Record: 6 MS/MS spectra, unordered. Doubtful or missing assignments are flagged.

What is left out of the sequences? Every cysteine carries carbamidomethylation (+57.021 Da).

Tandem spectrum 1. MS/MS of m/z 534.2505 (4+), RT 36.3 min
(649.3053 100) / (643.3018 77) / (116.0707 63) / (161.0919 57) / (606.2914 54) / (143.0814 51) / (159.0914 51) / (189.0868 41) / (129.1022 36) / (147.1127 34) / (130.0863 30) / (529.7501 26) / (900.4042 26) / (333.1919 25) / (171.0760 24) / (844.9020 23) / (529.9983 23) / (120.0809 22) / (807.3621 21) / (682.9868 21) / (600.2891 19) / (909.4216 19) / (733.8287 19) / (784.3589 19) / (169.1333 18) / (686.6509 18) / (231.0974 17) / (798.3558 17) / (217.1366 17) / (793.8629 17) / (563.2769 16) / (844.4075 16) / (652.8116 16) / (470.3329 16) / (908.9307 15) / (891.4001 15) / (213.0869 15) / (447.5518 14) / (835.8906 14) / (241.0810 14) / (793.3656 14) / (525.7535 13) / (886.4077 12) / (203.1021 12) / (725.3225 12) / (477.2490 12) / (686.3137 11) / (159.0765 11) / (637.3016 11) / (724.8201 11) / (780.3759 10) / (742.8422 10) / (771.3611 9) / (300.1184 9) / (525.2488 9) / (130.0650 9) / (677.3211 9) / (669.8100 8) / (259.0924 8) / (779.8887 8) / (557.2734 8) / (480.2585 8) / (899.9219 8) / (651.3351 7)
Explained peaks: 120.08 -> immonium F, 129.10 -> y1-H2O, 130.09 -> y1-NH3, 147.11 -> y1, 159.09 -> immonium W, 161.09 -> a2, 171.08 -> b2-H2O, 189.09 -> b2, 203.10 -> internal TE-CO, 213.09 -> internal TE-H2O, 231.10 -> internal TE, 241.08 -> internal EE-H2O, 259.09 -> internal EE, 300.12 -> b3-H2O, 333.19 -> y2, 477.25 -> y10^3, 480.26 -> y3, 529.75 -> precursor-H2O^4, 530.00 -> precursor-NH3^4, 563.28 -> y12^3, 600.29 -> y4-NH3, 606.29 -> y13^3, 649.31 -> y14^3, 682.99 -> y15^3, 779.89 -> y11^2, 835.89 -> y12-NH3^2, 844.41 -> y12^2, 844.90 -> y12^2+i, 899.92 -> y13-H2O^2, 908.93 -> y13^2
What it could be:
1. STEEEEERLEREHFWK (0.99)

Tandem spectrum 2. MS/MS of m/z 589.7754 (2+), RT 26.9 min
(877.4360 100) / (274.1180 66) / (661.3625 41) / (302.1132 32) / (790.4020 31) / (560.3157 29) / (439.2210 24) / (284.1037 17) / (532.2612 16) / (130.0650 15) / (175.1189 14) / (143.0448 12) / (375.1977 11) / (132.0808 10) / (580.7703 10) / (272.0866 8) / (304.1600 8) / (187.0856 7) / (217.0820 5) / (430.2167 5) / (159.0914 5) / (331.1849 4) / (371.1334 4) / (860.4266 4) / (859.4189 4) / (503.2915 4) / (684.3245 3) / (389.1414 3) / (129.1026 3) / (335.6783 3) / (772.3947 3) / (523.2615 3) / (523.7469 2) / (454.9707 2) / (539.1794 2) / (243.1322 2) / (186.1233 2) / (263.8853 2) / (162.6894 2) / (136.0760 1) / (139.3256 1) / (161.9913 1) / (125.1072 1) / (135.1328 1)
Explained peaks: 159.09 -> immonium W, 175.12 -> y1, 186.12 -> internal GK, 217.08 -> internal SE, 274.12 -> a2, 284.10 -> b2-H2O, 302.11 -> b2, 304.16 -> y2, 331.18 -> y6^2, 371.13 -> b3-H2O, 375.20 -> y3, 389.14 -> b3, 430.22 -> y8-H2O^2, 439.22 -> y8^2, 503.29 -> y4, 523.26 -> y9-H2O^2, 523.75 -> y9-NH3^2, 532.26 -> y9^2, 560.32 -> y5, 580.77 -> precursor-H2O^2, 661.36 -> y6, 772.39 -> y7-H2O, 790.40 -> y7, 859.42 -> y8-H2O, 860.43 -> y8-H2O+i, 877.44 -> y8
What it could be:
1. DWSETGKAER (0.99)

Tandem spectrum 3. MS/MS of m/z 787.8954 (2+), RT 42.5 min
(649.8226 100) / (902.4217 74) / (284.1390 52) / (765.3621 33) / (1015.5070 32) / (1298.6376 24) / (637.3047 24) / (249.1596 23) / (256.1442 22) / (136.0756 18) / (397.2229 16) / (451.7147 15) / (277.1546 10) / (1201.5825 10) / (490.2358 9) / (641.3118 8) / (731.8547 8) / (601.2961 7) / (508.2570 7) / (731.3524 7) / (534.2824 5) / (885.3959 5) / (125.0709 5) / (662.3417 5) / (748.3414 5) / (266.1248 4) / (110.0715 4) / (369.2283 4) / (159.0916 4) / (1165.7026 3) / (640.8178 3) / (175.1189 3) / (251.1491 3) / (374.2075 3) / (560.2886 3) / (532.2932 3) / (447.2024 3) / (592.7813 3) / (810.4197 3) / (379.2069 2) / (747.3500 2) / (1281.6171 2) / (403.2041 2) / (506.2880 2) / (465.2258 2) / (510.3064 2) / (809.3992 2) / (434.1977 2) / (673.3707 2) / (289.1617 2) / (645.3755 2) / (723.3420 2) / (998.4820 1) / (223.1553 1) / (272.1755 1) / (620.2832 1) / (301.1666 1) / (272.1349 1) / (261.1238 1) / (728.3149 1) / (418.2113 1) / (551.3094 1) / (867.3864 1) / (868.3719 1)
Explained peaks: 110.07 -> immonium H, 136.08 -> immonium Y, 159.09 -> immonium W, 175.12 -> y1, 223.16 -> internal IH-CO, 249.16 -> a2, 251.15 -> internal IH, 256.14 -> internal PW-CO, 261.12 -> internal YP, 266.12 -> internal HQ, 272.13 -> y2-NH3, 277.15 -> b2, 284.14 -> internal PW, 289.16 -> y2, 374.21 -> b3, 379.21 -> internal IHQ, 397.22 -> internal PWI, 403.20 -> y3, 447.20 -> internal YPW, 451.71 -> y7^2, 490.24 -> y4, 508.26 -> y8^2, 532.29 -> a4, 534.28 -> internal PWIH, 560.29 -> b4, 592.78 -> y9-NH3^2, 601.30 -> y9^2, 620.28 -> y5-NH3, 637.30 -> y5, 640.82 -> y10-H2O^2, 641.31 -> y10-NH3^2, 645.38 -> a5, 649.82 -> y10^2, 662.34 -> internal PWIHQ, 673.37 -> b5, 731.35 -> y11^2, 731.85 -> y11^2+i, 747.35 -> y6-H2O, 748.34 -> y6-NH3, 765.36 -> y6, 885.40 -> y7-NH3, 902.42 -> y7, 998.48 -> y8-NH3, 1015.51 -> y8, 1201.58 -> y9, 1281.62 -> y10-NH3, 1298.64 -> y10
What it could be:
1. LYPWIHQFSNNR (0.99)

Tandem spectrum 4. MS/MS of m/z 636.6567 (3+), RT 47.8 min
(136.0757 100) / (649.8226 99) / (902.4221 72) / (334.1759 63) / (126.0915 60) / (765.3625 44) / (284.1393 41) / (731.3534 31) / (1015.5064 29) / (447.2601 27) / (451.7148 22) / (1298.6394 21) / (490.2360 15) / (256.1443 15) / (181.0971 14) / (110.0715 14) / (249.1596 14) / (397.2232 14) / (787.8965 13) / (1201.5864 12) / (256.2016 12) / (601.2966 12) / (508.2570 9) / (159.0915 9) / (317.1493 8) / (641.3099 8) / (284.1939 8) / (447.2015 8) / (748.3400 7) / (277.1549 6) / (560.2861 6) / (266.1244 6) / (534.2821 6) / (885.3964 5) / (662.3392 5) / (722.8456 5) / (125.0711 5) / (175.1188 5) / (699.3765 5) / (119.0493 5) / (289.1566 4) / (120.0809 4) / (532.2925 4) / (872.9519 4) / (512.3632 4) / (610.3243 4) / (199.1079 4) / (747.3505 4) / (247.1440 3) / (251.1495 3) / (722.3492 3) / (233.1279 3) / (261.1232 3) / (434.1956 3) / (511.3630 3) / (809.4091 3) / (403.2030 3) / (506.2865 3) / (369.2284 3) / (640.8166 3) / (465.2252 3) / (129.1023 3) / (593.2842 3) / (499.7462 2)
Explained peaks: 110.07 -> immonium H, 120.08 -> immonium F, 136.08 -> immonium Y, 159.09 -> immonium W, 175.12 -> y1, 233.13 -> internal YP-CO, 249.16 -> internal LY-CO, 251.15 -> internal IH, 256.14 -> internal PW-CO, 261.12 -> internal YP, 266.12 -> internal HQ, 277.15 -> internal LY, 284.14 -> internal PW, 317.15 -> b2-NH3, 334.18 -> b2, 397.22 -> internal PWI, 403.20 -> y3, 447.20 -> internal YPW, 447.26 -> b3, 451.71 -> y7^2, 490.24 -> y4, 499.75 -> y8-NH3^2, 508.26 -> y8^2, 534.28 -> internal PWIH, 560.29 -> internal LYPW, 601.30 -> y9^2, 610.32 -> b4, 640.82 -> y10-H2O^2, 641.31 -> y10-NH3^2, 649.82 -> y10^2, 662.34 -> internal PWIHQ, 722.35 -> y11-H2O^2, 722.85 -> y11-NH3^2, 731.35 -> y11^2, 747.35 -> y6-H2O, 748.34 -> y6-NH3, 765.36 -> y6, 787.90 -> y12^2, 809.41 -> internal PWIHQF, 885.40 -> y7-NH3, 902.42 -> y7, 1015.51 -> y8, 1201.59 -> y9, 1298.64 -> y10
What it could be:
1. [+42.0106]-YKLYPWIHQFSNNR (0.55)
2. YK[+42.0106]LYPWIHQFSNNR (0.40)
Positional isomers that this scan does not fully resolve.

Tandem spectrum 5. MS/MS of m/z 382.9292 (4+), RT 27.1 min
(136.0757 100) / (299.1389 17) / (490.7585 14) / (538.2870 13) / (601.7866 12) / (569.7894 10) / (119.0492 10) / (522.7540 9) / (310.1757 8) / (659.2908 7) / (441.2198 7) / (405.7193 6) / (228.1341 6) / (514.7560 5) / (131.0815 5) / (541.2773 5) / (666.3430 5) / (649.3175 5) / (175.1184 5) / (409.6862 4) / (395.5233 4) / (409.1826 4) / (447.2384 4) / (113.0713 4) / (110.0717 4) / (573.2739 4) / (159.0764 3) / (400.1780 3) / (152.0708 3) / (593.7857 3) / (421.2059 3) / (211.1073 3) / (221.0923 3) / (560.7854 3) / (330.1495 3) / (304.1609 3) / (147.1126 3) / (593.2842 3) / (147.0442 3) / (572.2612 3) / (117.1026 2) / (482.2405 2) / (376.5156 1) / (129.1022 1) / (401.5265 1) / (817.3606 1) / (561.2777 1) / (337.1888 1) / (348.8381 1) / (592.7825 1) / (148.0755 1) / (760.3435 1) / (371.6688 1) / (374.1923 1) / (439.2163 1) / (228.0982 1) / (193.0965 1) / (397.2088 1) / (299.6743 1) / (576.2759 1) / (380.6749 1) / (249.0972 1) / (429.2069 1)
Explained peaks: 110.07 -> immonium H, 131.08 -> internal GT-CO, 136.08 -> immonium Y, 159.08 -> internal GT, 175.12 -> y1, 193.10 -> internal YG-CO, 221.09 -> internal YG, 299.14 -> a2, 337.19 -> y5^2, 348.84 -> y8^3, 397.21 -> y6-NH3^2, 401.53 -> y10^3, 405.72 -> y6^2, 522.75 -> y8^2, 541.28 -> y9-CH4SO^2, 569.79 -> y10-CH4SO^2, 573.27 -> y9^2, 592.78 -> y10-H2O^2, 601.79 -> y10^2
What it could be:
1. YYGTSM[+15.9949]HERVNR (0.99)

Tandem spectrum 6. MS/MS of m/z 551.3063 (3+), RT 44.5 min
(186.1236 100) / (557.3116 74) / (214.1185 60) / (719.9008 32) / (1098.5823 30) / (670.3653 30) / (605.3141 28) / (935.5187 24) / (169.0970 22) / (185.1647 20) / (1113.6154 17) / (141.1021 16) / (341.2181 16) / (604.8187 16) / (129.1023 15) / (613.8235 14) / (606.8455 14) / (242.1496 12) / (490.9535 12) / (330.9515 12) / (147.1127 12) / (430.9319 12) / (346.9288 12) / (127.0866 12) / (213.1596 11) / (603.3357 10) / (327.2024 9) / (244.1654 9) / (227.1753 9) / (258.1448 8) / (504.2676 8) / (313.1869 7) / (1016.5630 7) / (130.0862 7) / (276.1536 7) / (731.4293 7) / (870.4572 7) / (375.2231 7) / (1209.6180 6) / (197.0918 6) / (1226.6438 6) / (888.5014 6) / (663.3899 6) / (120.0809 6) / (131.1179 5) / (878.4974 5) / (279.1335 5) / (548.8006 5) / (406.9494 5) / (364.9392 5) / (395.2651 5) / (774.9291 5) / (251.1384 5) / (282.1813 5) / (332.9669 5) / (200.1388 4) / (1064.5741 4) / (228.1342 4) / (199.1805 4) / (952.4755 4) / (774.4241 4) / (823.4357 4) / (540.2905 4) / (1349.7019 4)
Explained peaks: 120.08 -> immonium F, 129.10 -> y1-H2O, 130.09 -> y1-NH3, 147.11 -> y1, 185.16 -> internal VL-CO, 186.12 -> a2, 197.09 -> b2-NH3, 213.16 -> internal VL, 214.12 -> b2, 242.15 -> internal LQ, 258.14 -> y2-H2O, 276.15 -> y2, 313.19 -> b3, 341.22 -> internal VLQ, 375.22 -> y3, 504.27 -> y4, 603.34 -> y5, 604.82 -> y10-H2O^2, 605.31 -> y10-NH3^2, 613.82 -> y10^2, 670.37 -> y11^2, 719.90 -> y12^2, 731.43 -> y6, 878.50 -> y7, 935.52 -> y8, 1098.58 -> y9, 1209.62 -> y10-NH3, 1226.64 -> y10
What it could be:
1. NVVLQYGFKVEVEK (0.99)

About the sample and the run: The sample derives from Homo sapiens. Digestion: trypsin. Fragmented by HCD.